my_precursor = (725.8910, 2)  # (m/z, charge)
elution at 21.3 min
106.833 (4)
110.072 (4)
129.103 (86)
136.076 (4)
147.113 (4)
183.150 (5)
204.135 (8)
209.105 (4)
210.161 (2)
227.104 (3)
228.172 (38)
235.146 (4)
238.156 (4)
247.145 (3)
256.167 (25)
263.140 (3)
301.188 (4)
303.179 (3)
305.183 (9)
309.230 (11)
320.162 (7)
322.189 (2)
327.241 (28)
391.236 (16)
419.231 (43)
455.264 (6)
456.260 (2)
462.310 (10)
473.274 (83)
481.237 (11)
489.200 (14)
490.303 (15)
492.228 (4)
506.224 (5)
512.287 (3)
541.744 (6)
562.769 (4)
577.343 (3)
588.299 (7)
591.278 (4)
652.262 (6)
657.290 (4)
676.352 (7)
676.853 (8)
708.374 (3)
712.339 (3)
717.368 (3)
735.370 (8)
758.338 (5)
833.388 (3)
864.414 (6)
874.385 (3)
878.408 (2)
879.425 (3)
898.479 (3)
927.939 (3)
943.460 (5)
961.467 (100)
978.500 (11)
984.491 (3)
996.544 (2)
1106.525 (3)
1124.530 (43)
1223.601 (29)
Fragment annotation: y(1)-H2O 129.103, imm(Y) 136.076, y(1) 147.113, y(2) 204.135, b(2)-H2O 210.161, PE internal 227.104, b(2) 228.172, VY-CO internal 235.146, VY internal 263.140, y(3) 305.183, b(3)-H2O 309.230, b(3) 327.241, KVY internal 391.236, y(5)-H2O 455.264, a(4) 462.310, y(5) 473.274, y(9)++ 481.237, PEFD internal 489.200, b(4) 490.303, y(10)++ 562.769, y(6) 588.299, PEFDPA internal 657.290, y(12)++ 676.352, y(12)++ isotope 676.853, p-NH3++ 717.368, y(7) 735.370, y(8) 864.414, y(9)-H2O 943.460, y(9) 961.467, b(8) 978.500, y(10)-H2O 1106.525, y(10) 1124.530, y(11) 1223.601
Best match: VKVYPEFDPATGK
Chance of being right: 99%
Lower-ranked matches: -
Elemental formula: C68H103N15O20 | Precursor error: +11.8 ppm | Intensity explained: 77% | Cleavages seen: 11 of 12 | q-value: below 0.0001 | Protein's organism: Nitratidesulfovibrio vulgaris

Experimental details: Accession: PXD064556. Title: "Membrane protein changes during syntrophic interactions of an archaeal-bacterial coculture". The study's record names Nitratidesulfovibrio vulgaris str. Hildenborough and Methanococcus maripaludis S2. Sample details: material: whole cells; medium: CCMA medium, anaerobic, 37 °C; time: stationary phase. Digested with trypsin. Fragmentation: HCD; instrument: Orbitrap Exploris 480.